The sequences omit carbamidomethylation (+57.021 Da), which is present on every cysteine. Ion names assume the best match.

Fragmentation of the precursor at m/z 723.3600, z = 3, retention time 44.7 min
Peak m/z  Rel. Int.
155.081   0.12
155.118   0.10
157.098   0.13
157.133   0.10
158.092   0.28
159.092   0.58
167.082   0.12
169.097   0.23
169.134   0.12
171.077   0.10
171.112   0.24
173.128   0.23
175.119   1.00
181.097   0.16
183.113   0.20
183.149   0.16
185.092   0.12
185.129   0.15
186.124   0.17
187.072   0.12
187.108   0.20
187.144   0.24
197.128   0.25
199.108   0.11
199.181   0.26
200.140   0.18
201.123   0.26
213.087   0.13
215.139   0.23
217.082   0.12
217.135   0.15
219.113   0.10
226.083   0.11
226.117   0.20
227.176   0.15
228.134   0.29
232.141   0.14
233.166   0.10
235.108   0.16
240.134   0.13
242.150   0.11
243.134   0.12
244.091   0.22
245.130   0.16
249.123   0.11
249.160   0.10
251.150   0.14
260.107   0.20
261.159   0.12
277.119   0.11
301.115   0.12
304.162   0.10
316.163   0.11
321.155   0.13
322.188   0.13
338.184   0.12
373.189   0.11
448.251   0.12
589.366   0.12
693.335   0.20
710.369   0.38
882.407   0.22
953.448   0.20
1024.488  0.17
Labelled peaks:
158.092: y1-NH3
169.097: b2-NH3
175.119: y1
186.124: b2
242.150: AVA internal
244.091: AGD internal
249.123: b5-NH3 2+
301.115: GDQ internal
321.155: y2-NH3
338.184: y2
373.189: QML internal
693.335: y5-NH3
710.369: y5
882.407: y7
953.448: y8
1024.488: y9
Putative peptide: GKDVNLAEFAVAAGDQMLYR
Confidence: strong
Modifications: none; Calculated monoisotopic mass: 2167.0732 Da; Protein: Matrix remodeling-associated protein 8 (MXRA8, Q9BRK3); Location: 382-401; Neutral mass: 2167.058 Da

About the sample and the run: Taxon: Homo sapiens. Sample details: material: urinary exosomes. Digestion of the proteins employed trypsin. Precursors were fragmented using HCD.